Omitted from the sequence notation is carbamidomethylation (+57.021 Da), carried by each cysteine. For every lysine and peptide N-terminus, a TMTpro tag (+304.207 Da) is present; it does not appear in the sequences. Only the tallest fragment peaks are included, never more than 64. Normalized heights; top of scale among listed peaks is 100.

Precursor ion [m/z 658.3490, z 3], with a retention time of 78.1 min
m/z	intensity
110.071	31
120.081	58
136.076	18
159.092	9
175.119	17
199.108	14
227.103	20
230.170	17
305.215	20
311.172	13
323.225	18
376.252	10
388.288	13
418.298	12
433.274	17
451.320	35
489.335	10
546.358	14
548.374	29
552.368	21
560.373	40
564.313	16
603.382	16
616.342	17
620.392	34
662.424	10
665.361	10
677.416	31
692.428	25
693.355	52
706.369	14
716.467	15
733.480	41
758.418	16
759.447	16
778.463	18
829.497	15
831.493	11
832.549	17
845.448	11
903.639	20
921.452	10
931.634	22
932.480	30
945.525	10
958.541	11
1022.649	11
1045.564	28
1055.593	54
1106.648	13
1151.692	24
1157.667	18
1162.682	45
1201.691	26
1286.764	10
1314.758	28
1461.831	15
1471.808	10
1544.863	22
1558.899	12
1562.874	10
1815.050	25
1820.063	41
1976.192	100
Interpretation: GAMEPEPEVLLQEAR (very likely, 90%)
Mods: only the fixed ones; Chemical formula: C79[13C]7H142N20[15N]2O28S; Error: -0.4 ppm; Matched intensity: 11%; Backbone bonds with an ion: 5 of 14; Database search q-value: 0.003; Precursor neutral mass: 1972.025 Da; Order not shown by the fragments: G1-A2, P5-L10, L11-A14
Matched peaks: y1+ 175.12; cleaved tag 305.22; b2+ 433.27; b3+ 564.31; y5+ 616.34; a4+ 665.36; b4+ 693.36

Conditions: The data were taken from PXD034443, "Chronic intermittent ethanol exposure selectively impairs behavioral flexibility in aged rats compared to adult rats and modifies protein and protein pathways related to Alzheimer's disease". The sample is from Rattus norvegicus. Recorded for this sample: material: hippocampus; time: young adult (8 weeks old at start); tmt mix: ethanol gavage and water gavage rats; fraction: 10. Protein cleavage by trypsin. Mass spectrometer used: Q Exactive HF.